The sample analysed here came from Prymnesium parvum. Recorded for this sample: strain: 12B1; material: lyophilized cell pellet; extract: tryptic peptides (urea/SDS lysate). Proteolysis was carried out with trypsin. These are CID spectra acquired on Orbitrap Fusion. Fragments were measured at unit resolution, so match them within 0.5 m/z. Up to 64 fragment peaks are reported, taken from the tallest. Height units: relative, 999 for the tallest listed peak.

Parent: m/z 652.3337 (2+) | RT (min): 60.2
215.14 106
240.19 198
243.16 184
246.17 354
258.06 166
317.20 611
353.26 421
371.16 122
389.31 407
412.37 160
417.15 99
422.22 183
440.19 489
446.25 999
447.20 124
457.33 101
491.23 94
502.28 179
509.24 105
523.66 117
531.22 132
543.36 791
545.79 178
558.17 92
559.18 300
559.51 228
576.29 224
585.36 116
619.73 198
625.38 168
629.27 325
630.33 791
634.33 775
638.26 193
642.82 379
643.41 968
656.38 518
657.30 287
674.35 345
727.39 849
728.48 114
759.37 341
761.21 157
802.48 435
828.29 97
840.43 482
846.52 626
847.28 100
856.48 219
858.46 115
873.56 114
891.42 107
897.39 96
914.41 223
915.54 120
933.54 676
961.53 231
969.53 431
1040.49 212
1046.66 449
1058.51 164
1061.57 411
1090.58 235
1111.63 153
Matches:
  LESTAQMPTGLR, confident
Modifications: none
Intensity explained: 34%
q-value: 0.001
Source protein: FAD dependent oxidoreductase domain-containing protein (AB1Y20_021284, A0AB34JLK5)
Position in protein: 126-137
Measured neutral mass: 1302.653 Da
Interpreted peaks:
m/z 446.25: y4
m/z 543.36: y5
m/z 674.35: y6
m/z 802.48: y7
m/z 873.56: y8
m/z 1061.57: y10
m/z 531.22: y10^2+
m/z 243.16: b2
m/z 502.28: b5
m/z 630.33: b6
m/z 858.46: b8
m/z 856.48: y8-NH3
m/z 840.43: b8-H2O
m/z 1111.63: b11-H2O
m/z 215.14: a2
m/z 643.41: parent-H2O^2+
m/z 447.20: y4 M+1